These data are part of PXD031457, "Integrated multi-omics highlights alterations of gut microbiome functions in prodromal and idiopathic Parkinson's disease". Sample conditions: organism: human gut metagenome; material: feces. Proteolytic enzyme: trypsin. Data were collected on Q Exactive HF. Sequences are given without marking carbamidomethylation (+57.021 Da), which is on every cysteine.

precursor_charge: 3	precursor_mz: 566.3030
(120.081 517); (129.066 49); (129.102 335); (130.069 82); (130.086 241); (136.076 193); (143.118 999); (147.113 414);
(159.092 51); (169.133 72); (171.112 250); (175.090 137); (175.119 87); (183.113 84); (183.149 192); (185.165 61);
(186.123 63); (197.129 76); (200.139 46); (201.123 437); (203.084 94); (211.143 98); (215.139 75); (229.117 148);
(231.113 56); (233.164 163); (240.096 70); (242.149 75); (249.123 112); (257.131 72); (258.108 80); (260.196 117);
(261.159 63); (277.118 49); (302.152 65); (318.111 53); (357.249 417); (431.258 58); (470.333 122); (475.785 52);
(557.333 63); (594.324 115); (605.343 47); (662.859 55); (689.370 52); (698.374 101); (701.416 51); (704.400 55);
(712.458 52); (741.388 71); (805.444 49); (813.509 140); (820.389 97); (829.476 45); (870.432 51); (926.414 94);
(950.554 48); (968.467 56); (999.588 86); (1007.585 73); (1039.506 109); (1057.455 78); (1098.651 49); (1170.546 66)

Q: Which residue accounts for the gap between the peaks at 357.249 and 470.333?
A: The residue matching the gap of 113.084 is leucine or isoleucine (L/I), residue mass 113.084.

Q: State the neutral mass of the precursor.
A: 1695.887 Da [(m/z − 1.00728) × 3].

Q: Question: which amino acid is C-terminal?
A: Lysine, K.

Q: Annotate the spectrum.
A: {"143.12": "a2", "357.25": "y3", "147.11": "y1", "129.10": "y1-H2O", "171.11": "b2", "130.09": "y1-NH3", "813.51": "y7", "470.33": "y4", "260.20": "y2", "698.37": "y13^2", "1007.59": "y9", "302.15": "b3", "662.86": "y12^2", "318.11": "int(MAD)", "475.79": "y8^2", "712.46": "y6", "689.37": "y13-H2O^2", "950.55": "y8", "605.34": "y11^2"}

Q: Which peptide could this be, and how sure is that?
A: GLMADTTGHTIELPIK, high

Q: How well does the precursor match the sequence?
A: Compared with the calculated m/z (566.3028), the error amounts to +0.4 ppm.

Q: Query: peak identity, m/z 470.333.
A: It is y4 at m/z 470.333: the last 4 residues (LPIK), charge 1+.

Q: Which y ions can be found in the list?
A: y1, y2, y3, y4, y6, y7, y8, y9, y11, y12 and y13.

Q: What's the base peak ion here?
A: Peak at m/z 143.118, assigned a2: the first 2 residues (GL), charge 1+, minus CO.